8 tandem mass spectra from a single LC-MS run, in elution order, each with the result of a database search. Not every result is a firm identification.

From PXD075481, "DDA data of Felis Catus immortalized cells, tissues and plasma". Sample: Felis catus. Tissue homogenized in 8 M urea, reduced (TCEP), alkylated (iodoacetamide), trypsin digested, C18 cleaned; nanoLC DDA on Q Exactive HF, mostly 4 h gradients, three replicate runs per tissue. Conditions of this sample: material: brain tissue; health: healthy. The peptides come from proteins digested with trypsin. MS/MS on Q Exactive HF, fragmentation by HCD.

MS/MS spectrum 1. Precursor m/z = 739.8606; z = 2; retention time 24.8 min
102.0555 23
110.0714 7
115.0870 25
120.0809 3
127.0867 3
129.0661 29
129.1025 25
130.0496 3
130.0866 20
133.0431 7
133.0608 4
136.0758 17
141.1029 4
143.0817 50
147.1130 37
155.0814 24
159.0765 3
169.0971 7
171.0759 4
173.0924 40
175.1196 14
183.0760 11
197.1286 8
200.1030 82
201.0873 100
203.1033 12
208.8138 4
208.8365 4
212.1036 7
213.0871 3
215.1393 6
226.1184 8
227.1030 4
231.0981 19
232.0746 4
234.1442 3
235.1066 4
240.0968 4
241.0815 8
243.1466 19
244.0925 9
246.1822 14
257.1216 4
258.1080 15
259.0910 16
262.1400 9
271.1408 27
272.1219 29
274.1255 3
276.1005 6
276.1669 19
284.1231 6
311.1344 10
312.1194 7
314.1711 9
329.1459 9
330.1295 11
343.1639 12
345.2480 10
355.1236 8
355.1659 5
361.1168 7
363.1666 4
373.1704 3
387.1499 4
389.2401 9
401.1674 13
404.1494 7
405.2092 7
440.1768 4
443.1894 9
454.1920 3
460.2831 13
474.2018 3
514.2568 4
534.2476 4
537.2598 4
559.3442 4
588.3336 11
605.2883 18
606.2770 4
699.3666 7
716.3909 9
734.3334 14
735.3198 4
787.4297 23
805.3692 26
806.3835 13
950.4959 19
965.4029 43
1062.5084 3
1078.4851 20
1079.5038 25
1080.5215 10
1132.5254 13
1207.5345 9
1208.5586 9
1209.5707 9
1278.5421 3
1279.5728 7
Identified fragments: 102.0555 imm(E) | 129.0661 b2+ | 129.1025 y1-H2O+ | 130.0866 y1-NH3+ | 147.1130 y1+ | 212.1036 b3-CH4SO+ | 276.1005 b3+ | 389.2401 y3+ | 559.3442 y5+
Suggested sequence: AGM[+15.9949]STEQAQGLLEK
Match confidence: 45%
Alternatives: AQEGGGSEVFQELK (5%)

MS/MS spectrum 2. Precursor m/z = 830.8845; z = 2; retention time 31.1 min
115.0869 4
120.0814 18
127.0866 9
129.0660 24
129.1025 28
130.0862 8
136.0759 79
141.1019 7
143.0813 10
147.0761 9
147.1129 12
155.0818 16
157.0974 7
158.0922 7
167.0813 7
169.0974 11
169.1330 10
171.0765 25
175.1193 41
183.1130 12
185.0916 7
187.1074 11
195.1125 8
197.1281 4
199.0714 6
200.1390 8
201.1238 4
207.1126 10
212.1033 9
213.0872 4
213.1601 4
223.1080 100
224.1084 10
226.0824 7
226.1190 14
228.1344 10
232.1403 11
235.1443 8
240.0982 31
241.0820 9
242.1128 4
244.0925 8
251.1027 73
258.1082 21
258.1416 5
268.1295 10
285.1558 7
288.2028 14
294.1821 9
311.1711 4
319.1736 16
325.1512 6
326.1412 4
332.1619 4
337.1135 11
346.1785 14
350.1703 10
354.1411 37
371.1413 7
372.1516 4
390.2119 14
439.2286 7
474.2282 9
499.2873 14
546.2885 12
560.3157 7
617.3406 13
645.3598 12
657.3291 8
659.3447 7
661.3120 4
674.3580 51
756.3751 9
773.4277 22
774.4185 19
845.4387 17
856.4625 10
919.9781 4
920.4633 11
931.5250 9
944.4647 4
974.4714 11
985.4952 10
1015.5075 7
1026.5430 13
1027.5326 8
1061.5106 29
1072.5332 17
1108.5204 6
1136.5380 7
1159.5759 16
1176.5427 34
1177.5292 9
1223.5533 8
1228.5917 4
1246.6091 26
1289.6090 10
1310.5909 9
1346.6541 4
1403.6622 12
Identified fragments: 158.0922 y1-NH3+ | 175.1193 y1+ | 240.0982 b2-H2O+ | 241.0820 b2-NH3+ | 258.1082 b2+ | 288.2028 y2+ | 354.1411 b3-H2O+ | 372.1516 b3+ | 546.2885 y4+ | 645.3598 y5+ | 845.4387 y7+ | 974.4714 y8+ | 1061.5106 y9+ | 1176.5427 y10+ | 1289.6090 y11+ | 1403.6622 y12+
Suggested sequence: EQNLDSEAEVEELR
Match confidence: 99%
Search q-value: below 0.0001

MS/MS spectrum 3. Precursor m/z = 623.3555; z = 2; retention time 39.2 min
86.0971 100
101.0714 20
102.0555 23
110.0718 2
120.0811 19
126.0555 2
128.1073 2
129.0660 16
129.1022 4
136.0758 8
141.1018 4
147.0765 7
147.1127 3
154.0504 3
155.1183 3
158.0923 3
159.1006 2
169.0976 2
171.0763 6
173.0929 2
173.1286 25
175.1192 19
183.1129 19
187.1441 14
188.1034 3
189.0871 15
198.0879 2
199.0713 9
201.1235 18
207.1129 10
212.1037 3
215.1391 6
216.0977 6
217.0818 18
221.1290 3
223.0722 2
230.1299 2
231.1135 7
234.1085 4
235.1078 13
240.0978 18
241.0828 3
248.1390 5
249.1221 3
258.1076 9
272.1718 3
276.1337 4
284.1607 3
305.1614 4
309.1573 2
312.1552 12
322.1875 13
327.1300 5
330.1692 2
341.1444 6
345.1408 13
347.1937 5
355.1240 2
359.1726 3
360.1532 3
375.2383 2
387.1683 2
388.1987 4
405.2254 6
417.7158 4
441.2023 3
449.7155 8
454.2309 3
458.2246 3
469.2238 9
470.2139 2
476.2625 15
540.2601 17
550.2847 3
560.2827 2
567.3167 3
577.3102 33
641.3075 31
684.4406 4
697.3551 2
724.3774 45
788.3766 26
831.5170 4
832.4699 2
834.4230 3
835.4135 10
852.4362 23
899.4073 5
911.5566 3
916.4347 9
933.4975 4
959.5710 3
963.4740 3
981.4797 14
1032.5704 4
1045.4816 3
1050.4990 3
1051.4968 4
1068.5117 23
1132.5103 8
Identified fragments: 86.0971 imm(L/I) | 101.0714 imm(Q) | 120.0811 imm(F) | 158.0923 y1-NH3+ | 175.1192 y1+ | 188.1034 a2+ | 198.0879 b2-H2O+ | 199.0713 b2-NH3+ | 216.0977 b2+ | 272.1718 y2+ | 684.4406 y6+ | 831.5170 y7+ | 959.5710 y8+
Suggested sequence: NTAQFSVLLPR
Match confidence: 99%
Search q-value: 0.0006

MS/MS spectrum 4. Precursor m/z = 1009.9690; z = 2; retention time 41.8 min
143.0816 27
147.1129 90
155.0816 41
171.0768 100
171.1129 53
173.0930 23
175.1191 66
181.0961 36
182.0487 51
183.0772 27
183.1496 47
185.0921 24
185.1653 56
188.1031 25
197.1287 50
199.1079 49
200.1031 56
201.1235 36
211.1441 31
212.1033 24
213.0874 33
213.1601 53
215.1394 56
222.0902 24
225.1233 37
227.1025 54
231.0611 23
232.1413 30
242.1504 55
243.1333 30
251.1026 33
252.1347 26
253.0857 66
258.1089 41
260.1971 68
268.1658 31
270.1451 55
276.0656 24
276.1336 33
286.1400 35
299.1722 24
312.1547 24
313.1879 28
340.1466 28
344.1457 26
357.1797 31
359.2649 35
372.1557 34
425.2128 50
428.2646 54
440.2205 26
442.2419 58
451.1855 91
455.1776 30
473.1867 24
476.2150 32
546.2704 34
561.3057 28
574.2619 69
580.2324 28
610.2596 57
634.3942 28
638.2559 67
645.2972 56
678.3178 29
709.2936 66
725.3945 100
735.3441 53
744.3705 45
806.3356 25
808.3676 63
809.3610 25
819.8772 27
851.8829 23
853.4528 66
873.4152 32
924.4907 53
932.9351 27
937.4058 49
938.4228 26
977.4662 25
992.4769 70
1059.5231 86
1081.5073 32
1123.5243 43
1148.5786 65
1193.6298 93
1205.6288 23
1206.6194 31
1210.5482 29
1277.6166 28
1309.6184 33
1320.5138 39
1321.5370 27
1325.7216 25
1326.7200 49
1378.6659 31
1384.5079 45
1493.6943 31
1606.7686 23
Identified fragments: 147.1129 y1+ | 225.1233 b2-NH3+ | 242.1504 b2+ | 260.1971 y2+ | 359.2649 y3+ | 634.3942 y5+ | 977.4662 b9-H2O+ | 1081.5073 y9+ | 1210.5482 y10+ | 1309.6184 y11+
Suggested sequence: QLMEHAVEGDC[+57.0215]DFQVLK
Match confidence: 90%
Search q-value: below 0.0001

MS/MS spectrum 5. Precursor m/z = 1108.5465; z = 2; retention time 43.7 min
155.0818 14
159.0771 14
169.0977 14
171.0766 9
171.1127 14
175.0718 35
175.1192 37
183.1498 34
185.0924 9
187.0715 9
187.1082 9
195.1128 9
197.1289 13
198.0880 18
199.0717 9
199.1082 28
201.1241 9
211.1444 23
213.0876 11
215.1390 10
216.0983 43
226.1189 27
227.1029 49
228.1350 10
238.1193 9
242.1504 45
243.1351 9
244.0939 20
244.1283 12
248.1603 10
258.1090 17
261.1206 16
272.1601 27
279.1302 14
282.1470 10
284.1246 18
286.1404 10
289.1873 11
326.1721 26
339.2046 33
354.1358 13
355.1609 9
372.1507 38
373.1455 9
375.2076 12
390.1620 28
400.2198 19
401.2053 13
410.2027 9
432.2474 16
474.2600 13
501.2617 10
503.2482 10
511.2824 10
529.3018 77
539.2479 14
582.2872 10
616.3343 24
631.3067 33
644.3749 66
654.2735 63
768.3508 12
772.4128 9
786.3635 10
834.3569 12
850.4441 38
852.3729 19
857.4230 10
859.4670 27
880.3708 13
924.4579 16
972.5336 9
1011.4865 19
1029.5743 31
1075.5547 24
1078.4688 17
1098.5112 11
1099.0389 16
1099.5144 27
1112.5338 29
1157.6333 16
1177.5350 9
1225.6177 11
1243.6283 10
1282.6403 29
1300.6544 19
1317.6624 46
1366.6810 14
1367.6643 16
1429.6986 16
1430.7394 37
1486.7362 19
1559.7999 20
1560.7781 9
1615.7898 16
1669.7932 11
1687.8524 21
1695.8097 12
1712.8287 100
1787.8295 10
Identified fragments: 171.1127 b2+ | 175.1192 y1+ | 226.1189 internal-SGV-H2O | 244.1283 internal-SGV | 286.1404 b3+ | 355.1609 b4-H2O+ | 644.3749 y6+ | 768.3508 b8-H2O+ | 786.3635 b8+ | 859.4670 y8+ | 1029.5743 y10+ | 1157.6333 y11+ | 1317.6624 y12+ | 1430.7394 y13+ | 1559.7999 y14+ | 1669.7932 b16+ | 1687.8524 y15+
Suggested sequence: LGDSGVQELC[+57.0215]QGLSQPSATLR
Match confidence: 99%
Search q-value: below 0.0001
Probably co-isolated: SSSQIPEGFGLTSGGSNYSLAR/2 at m/z 1108.03, with 175.0718 b2+ | 390.1620 b4+ | 503.2482 b5+ | 924.4579 y9+ | 1011.4865 y10+ | 1112.5338 y11+ | 1225.6177 y12+ | 1282.6403 y13+ | 1486.7362 y15+ | 1712.8287 y17+

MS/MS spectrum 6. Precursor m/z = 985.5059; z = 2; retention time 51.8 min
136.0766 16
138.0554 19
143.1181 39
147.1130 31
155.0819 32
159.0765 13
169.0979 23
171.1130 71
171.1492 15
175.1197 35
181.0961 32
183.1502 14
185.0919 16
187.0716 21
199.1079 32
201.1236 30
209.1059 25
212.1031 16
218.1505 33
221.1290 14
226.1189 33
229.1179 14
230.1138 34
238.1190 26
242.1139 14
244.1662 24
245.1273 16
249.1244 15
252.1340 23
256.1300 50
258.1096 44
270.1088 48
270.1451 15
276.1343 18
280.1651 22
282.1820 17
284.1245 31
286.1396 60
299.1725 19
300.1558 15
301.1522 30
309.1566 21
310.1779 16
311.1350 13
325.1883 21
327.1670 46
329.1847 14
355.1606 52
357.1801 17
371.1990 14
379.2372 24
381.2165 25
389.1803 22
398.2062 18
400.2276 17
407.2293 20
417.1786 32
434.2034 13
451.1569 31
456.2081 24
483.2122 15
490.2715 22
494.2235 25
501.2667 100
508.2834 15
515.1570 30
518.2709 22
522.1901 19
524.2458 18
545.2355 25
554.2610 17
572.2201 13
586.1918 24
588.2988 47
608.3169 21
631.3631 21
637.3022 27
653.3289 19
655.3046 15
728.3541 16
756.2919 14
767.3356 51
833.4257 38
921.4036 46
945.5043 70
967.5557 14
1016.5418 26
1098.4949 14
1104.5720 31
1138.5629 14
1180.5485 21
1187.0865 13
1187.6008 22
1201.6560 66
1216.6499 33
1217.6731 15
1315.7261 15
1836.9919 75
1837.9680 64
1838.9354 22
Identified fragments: 147.1130 y1+ | 171.1130 a2+ | 181.0961 b2-H2O+ | 199.1079 b2+ | 201.1236 y2-NH3+ | 218.1505 y2+ | 226.1189 internal-PGA | 238.1190 b3-H2O+ | 256.1300 b3+ | 258.1096 internal-GAE | 282.1820 internal-LAP | 284.1245 internal-PAD | 299.1725 a4+ | 309.1566 b4-H2O+ | 327.1670 b4+ | 355.1606 internal-PGAE | 456.2081 b5+ | 501.2667 y5+ | 554.2610 internal-PGAEQA | 588.2988 y6+ | 655.3046 b7+ | 945.5043 y9+ | 1016.5418 y10+ | 1104.5720 b12-H2O+ | 1216.6499 y12+ | 1315.7261 y13+
Suggested sequence: TPGAEQAVSLAPFLSPADAK
Match confidence: 99%
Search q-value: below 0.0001

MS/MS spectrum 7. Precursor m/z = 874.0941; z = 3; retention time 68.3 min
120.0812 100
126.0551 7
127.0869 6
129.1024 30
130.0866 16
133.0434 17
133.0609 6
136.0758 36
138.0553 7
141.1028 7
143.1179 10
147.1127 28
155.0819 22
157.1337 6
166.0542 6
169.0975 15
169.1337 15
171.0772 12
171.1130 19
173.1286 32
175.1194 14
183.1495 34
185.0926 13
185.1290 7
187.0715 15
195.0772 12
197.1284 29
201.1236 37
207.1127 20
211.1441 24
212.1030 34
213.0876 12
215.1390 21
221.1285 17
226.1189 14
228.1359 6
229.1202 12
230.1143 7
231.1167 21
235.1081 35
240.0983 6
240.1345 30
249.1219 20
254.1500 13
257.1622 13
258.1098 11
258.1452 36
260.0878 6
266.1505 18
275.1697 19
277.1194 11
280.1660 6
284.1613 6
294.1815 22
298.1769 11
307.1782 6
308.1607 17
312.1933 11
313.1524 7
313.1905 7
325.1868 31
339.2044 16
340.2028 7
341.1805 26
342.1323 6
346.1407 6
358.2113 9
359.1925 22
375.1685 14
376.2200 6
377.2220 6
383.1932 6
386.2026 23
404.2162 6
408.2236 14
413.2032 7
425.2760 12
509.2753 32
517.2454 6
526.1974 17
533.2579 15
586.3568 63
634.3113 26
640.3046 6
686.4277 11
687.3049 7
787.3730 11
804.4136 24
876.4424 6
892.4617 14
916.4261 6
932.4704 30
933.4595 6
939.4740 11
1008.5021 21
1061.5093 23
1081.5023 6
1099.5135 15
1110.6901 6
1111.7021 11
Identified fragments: 120.0812 imm(F) | 129.1024 y1-H2O+ | 130.0866 y1-NH3+ | 133.0434 imm(C(cam)) | 147.1127 y1+ | 195.0772 b2-NH3+ | 212.1030 b2+ | 240.0983 internal-EGA-H2O | 257.1622 y2-H2O+ | 258.1098 internal-EGA | 258.1452 y2-NH3+ | 275.1697 y2+ | 280.1660 internal-PLS-H2O | 294.1815 internal-PLT-H2O | 298.1769 internal-PLS | 307.1782 b3-H2O+ | 308.1607 b3-NH3+ | 312.1933 internal-PLT | 325.1868 b3+ | 386.2026 y3-H2O+ | 404.2162 y3+ | 408.2236 b4-H2O+ | 413.2032 internal-PLSD | 509.2753 b5-H2O+ | 533.2579 y4+ | 634.3113 y5+ | 787.3730 y7-NH3+ | 804.4136 y7+ | 932.4704 y9+ | 939.4740 b9+ | 1061.5093 y10+ | 1081.5023 b10-H2O+ | 1099.5135 b10+
Suggested sequence: NPLTTPLSDC[+57.0215]IFTVEGAGLTEEQK
Match confidence: 99%
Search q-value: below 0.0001

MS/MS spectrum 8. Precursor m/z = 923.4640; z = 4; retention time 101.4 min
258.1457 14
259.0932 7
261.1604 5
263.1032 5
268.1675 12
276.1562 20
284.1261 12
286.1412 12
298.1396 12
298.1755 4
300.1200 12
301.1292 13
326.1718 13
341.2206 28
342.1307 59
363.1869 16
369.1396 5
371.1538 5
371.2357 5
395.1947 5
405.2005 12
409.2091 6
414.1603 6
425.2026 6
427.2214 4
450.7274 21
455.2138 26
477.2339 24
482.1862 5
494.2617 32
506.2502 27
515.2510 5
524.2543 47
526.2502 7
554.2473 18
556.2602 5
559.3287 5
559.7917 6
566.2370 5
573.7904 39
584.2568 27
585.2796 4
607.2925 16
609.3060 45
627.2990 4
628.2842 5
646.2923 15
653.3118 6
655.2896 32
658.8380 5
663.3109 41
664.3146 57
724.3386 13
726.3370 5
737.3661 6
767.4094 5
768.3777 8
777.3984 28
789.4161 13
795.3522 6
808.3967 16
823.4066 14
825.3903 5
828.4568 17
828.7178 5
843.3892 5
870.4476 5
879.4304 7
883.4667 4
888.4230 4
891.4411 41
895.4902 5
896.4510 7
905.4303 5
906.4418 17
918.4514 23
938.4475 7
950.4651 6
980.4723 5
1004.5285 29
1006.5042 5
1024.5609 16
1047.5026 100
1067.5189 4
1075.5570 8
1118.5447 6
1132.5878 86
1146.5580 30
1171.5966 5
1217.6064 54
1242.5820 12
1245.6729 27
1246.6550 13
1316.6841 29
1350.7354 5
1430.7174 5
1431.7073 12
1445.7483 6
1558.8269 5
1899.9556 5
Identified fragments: 258.1457 y2-H2O+ | 259.0932 internal-EE | 268.1675 b3+ | 276.1562 y2+ | 284.1261 internal-APD | 286.1412 internal-AVD | 298.1396 internal-APE | 341.2206 internal-LNL | 342.1307 internal-PDE | 371.1538 internal-SAPD | 395.1947 internal-PAPE | 405.2005 y3+ | 425.2026 internal-EPPT | 455.2138 internal-PDEL | 494.2617 b5+ | 506.2502 y4+ | 554.2473 internal-PPTEE | 556.2602 internal-PTEEV | 584.2568 internal-PDELE | 607.2925 y5+ | 627.2990 internal-PTEEVA | 653.3118 internal-PPTEEV | 655.2896 internal-PDELEA | 664.3146 y6+ | 777.3984 y7+ | 789.4161 b8+ | 891.4411 y8+ | 918.4514 b9+ | 1004.5285 y9+ | 1047.5026 b10+ | 1075.5570 y10+ | 1132.5878 y11+ | 1146.5580 b11+ | 1217.6064 b12+ | 1245.6729 y12+ | 1316.6841 b13+ | 1431.7073 b14+ | 1445.7483 y14+ | 1558.8269 y15+ | 1899.9556 y18+
Suggested sequence: VPAPEPPTEEVAVDTTSAPDELEALGALNLGTTEEK
Match confidence: 99%
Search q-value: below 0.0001